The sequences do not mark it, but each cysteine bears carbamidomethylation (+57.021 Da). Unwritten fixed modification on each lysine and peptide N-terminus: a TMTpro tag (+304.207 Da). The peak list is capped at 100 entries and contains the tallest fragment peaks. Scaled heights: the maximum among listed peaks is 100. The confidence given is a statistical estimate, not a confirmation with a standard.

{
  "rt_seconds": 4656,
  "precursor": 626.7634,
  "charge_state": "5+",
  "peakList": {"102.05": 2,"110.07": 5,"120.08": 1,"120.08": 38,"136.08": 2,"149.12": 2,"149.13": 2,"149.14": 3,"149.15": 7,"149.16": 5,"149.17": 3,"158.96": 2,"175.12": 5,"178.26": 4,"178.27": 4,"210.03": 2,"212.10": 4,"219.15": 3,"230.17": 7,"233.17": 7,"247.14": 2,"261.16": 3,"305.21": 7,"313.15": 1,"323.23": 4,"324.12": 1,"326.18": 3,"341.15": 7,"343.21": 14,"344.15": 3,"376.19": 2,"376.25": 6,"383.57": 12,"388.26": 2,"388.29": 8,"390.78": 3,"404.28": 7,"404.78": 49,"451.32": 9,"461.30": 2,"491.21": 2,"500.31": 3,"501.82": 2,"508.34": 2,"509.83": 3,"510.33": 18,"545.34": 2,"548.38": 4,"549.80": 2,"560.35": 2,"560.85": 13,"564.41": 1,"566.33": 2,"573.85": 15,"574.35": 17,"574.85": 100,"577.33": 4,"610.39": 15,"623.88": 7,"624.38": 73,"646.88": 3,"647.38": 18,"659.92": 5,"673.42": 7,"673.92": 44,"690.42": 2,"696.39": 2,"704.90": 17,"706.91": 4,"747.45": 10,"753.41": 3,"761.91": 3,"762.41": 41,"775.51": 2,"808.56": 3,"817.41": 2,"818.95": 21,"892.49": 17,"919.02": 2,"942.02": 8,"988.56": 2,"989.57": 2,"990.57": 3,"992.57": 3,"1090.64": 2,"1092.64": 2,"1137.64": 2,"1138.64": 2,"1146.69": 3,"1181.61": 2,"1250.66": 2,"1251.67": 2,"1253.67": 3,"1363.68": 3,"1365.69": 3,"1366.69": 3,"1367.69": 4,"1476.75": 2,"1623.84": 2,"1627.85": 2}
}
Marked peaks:
175.12  y1
343.21  y3
775.51  y4
388.26  y4 2+
501.82  y6 2+
545.34  y7 2+
1146.69  y8
573.85  y8 2+
647.38  y9 2+
704.90  y10 2+
762.41  y11 2+
818.95  y12 2+
892.49  y13 2+
942.02  y14 2+
376.25  b1
808.56  b2
404.78  b2 2+
510.33  b4 2+
574.85  b5 2+
624.38  b6 2+
673.92  b7 2+
747.45  b8 2+
919.02  b11 2+
326.18  y3-NH3
696.39  y10-NH3 2+
753.41  y11-H2O 2+
212.10  internal-PN
219.15  internal-VF-CO
233.17  internal-FL-CO
247.14  internal-VF
261.16  internal-FL
341.15  internal-PNE
344.15  internal-LDD
376.19  internal-FLD
491.21  internal-FLDD
102.05  immonium E
120.08  immonium F
305.21  whole tag
574.35  y8 2+ isotope
Candidates, best first:
- AKPNEVVFLDDFGSNLKPAR, high, 99%
Molecular formula: C124[13C]21H232N30[15N]6O39; Share of listed intensity explained: 72%; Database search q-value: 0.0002; Source protein: Bifunctional epoxide hydrolase 2 (Ephx2, P34914); Location: 175-194; Neutral mass: 3128.781 Da

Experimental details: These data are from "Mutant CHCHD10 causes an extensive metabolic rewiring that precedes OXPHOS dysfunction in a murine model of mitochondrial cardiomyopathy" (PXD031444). In terms of species, the sample is from Mus musculus. Experimental condition: material: heart. Proteolytic enzyme: trypsin. The instrument was Orbitrap Fusion Lumos, and the fragmentation method was HCD.